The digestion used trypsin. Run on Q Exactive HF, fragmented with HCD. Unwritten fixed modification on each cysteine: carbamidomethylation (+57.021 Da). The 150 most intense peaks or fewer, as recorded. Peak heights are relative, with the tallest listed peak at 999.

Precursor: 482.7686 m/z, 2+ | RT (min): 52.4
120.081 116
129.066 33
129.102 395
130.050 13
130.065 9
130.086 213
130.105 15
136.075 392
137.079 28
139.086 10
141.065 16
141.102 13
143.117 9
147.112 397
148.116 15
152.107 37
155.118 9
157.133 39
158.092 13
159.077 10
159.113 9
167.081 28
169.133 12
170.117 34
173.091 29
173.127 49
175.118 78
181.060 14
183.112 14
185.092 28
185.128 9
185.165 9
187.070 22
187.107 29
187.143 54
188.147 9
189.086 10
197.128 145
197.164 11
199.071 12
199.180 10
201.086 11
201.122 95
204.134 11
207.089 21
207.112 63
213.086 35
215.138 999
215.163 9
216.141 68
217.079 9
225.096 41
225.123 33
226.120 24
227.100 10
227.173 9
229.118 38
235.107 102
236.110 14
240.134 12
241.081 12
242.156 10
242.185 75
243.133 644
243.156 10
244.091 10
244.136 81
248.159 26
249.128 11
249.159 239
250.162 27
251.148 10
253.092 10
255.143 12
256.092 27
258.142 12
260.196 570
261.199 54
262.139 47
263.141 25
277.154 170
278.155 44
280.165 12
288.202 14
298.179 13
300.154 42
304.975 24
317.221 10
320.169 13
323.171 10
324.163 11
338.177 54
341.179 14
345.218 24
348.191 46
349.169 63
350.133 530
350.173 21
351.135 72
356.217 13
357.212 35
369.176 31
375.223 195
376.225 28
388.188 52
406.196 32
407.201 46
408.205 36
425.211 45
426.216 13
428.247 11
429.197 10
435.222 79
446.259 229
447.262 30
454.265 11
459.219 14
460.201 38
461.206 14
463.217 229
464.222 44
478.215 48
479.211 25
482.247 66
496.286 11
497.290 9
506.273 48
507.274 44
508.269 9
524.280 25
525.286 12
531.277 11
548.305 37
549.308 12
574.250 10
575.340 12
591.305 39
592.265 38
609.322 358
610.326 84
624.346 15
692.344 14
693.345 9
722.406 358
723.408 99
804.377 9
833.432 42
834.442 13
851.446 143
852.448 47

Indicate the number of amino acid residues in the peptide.
It has 8 residues.

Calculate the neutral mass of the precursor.
963.523 Da [(m/z − 1.00728) × 2].

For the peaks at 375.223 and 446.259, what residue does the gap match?
Delta = 71.036; match: alanine (A) (residue mass 71.037).

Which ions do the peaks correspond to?
mz,ion
129.102,y(1)-H2O
130.086,y(1)-NH3
136.075,Y immonium
137.079,Y immonium isotope
147.112,y(1)
148.116,y(1) isotope
159.077,int(AD-CO)
187.070,int(AD)
201.122,int(DL-CO)
207.112,int(YA-CO)
215.138,a(2)
216.141,a(2) isotope
225.123,b(2)-H2O
229.118,int(DL)
235.107,int(YA)
236.110,int(YA) isotope
242.185,y(2)-H2O
243.133,b(2)
244.136,b(2) isotope
249.159,int(IY-CO)
250.162,int(IY-CO) isotope
260.196,y(2)
261.199,y(2) isotope
277.154,int(IY)
278.155,int(IY) isotope
300.154,int(ADL)
348.191,int(IYA)
350.133,int(YAD)
351.135,int(YAD) isotope
356.217,b(3)
357.212,y(3)-H2O
375.223,y(3)
376.225,y(3) isotope
388.188,int(EIY-H2O)
406.196,int(EIY)
428.247,y(4)-H2O
446.259,y(4)
447.262,y(4) isotope
463.217,int(IYAD)
464.222,int(IYAD) isotope
609.322,y(5)
610.326,y(5) isotope
722.406,y(6)
723.408,y(6) isotope
833.432,y(7)-H2O
834.442,y(7)-H2O isotope
851.446,y(7)
852.448,y(7) isotope

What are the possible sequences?
LEIYADLK (near certain, 99%)

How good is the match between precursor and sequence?
With a calculated m/z of 482.7711, the error comes to -5.2 ppm.

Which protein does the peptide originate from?
Protein strawberry notch homolog 1 (Sbno1, Q689Z5), residues 1241 to 1248.

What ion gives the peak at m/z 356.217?
Ion: b(3). m/z: 356.217. Corresponds to the first 3 residues (LEI), charge 1+.